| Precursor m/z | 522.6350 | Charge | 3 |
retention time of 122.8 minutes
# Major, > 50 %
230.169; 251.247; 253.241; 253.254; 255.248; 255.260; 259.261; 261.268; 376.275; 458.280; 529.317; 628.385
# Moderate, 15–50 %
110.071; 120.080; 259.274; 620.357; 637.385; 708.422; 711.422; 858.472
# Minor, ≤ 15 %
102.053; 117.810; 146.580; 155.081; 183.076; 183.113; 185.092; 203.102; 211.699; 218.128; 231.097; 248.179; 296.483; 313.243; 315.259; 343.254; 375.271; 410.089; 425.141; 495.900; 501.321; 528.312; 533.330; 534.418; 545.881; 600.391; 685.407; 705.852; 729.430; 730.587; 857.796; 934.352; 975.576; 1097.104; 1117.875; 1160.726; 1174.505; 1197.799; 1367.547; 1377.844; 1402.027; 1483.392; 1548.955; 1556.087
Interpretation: (tmt)-IDAVTEANFK(tmt)
Assignment confidence: 99%
Mods: a TMT 6/10/11-plex tag on the N-terminus and a TMT 6/10/11-plex tag on K10 | Chemical formula: C65[13C]8H118N14[15N]2O21 | Calculated monoisotopic mass: 1564.8867 Da | Explained intensity: 45% | Cleavages seen: 8 of 9 | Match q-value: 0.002 | Source protein: CD80-like immunoglobulin C2-set domain-containing protein (MGAL_10B046992, A0A8B6GVE1) | Position in protein: 330-339 | Organism: Mytilus galloprovincialis | Observed mass: 1564.883 Da | Stretches of unproven order: N8-F9
Explained peaks: imm(E) = 102.053, imm(F) = 120.080, intact tag = 230.169, a1 = 315.259, b1 = 343.254, y1 = 376.275, b2 = 458.280, a3 = 501.321, b3 = 529.317, a4 = 600.391, y3-NH3 = 620.357, b4 = 628.385, y3 = 637.385, y4 = 708.422, b5-H2O = 711.422, b5 = 729.430, b6 = 858.472

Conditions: Material from Mytilus galloprovincialis was analysed. The sample: material: oocytes; multiplexed conditions: seawater control, DMSO 1.5 M, ethylene glycol 1.5 M, each cryoprotectant with flash freezing or monitored slow freezing; fraction: 5. Proteins were proteolysed with trypsin. For these measurements the instrument was LTQ Orbitrap Elite.